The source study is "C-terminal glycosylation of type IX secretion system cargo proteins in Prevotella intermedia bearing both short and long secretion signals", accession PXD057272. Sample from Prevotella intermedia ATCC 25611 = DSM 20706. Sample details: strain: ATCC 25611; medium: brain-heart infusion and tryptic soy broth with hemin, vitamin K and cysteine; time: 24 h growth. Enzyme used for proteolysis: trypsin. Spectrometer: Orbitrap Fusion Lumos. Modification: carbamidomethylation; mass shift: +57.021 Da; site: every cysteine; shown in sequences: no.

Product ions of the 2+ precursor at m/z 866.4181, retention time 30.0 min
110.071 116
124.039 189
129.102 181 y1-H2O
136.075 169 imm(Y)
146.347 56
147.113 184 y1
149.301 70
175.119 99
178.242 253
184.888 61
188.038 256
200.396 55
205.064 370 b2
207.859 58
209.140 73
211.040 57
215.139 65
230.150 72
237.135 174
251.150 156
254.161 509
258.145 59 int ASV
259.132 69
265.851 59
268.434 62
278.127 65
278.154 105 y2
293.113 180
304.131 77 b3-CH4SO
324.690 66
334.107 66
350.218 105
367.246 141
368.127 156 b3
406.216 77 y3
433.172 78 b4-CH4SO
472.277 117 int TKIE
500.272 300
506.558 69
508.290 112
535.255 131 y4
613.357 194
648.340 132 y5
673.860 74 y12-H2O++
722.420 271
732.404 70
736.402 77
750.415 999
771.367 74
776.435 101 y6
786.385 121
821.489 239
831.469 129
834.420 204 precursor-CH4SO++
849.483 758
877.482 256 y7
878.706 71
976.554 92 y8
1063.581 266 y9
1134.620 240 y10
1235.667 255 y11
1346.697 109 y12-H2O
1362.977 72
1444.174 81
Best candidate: GM[+15.9949]YETASVTKIEQMK
Confidence in the match: 0.99
PTMs: oxidation on M2 | Formula: C73H122N18O26S2 | Calculated monoisotopic mass: 1730.8219 Da | Backbone bonds with an ion: 13 of 14 | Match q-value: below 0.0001 | Observed mass: 1730.822 Da | Residues whose order the peaks leave open: G1-M2